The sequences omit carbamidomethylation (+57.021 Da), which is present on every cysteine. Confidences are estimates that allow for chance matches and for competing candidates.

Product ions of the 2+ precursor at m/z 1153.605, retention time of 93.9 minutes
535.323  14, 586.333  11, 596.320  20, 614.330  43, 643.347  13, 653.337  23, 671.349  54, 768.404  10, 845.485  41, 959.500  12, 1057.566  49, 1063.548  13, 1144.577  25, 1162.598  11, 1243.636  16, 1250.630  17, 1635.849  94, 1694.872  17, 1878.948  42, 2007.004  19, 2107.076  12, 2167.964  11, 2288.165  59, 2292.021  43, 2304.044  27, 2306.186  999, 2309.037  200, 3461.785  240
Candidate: LSVQWGPPPTWPDPVNFQLK, probable
Calculated mass: 2305.1895 Da
Cleavages seen: 9 of 19
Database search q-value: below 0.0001
Protein: Interleukin-27 subunit beta-like (ebi3, A0A8C1VCE2)
Location: 231-250
Measured neutral mass: 2305.195 Da
Residues whose order the peaks leave open: L1-V3, P8-T10, P12-D13, P14-N16, F17-K20
Ion assignments:
y4: 535.323
a5: 586.333
b5-H2O: 596.320
b5: 614.330
b6-H2O: 653.337
b6: 671.349
b7: 768.404
y7: 845.485
y9: 1057.566
b10: 1063.548
y10: 1243.636
y14: 1635.849
y16: 1878.948
y17: 2007.004
precursor: 2306.186

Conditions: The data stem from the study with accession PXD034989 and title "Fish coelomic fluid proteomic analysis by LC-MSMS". Proteins were cut into peptides with trypsin. The spectra were recorded on timsTOF Pro.